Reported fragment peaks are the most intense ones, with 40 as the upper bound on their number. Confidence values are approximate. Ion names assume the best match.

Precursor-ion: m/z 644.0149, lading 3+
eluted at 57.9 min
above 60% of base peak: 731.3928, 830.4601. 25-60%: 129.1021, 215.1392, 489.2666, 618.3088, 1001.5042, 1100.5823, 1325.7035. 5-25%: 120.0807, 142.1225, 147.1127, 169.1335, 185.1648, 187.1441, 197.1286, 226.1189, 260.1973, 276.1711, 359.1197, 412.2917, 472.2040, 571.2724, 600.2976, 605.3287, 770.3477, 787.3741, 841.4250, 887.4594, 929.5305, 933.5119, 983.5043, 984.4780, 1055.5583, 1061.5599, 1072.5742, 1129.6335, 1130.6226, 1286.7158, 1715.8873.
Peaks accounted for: y1+ +K (147.1127), y2+ +L (260.1973), y5+ +GGD (489.2666), y6+ +E (618.3088), y7+ +I (731.3928), y8+ +V (830.4601), y9+ +V (929.5305), y13+ (1325.7035), y16+ +FKD (1715.8873), b2+ +LT (215.1392), b5+ +FKD (605.3287), b8+ +PQG (887.4594), b9+ +N (1001.5042), b10+ +V (1100.5823), y1-H2O+ (129.1021), y6-H2O+ (600.2976), b2-H2O+ (197.1286), b9-NH3+ (984.4780), a2+ (187.1441), a10+ (1072.5742), internal PQ (226.1189), internal FK (276.1711), internal EGGD (359.1197), imm(F) (120.0807)
Candidates, best first:
1) LTFKDPQGNVVIEGGDLK (high)
Formula: C86H140N22O28
Mass error: +1.1 ppm
Share of listed intensity explained: 79%
Bonds covered: 10 of 17
Precursor neutral mass: 1929.023 Da
Order taken from the database: L1-T2, F3-D5, P6-G8, G14-D16

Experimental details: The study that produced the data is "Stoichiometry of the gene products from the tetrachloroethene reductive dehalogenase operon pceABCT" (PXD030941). Protease: trypsin. The instrument in this experiment was Orbitrap Exploris 480.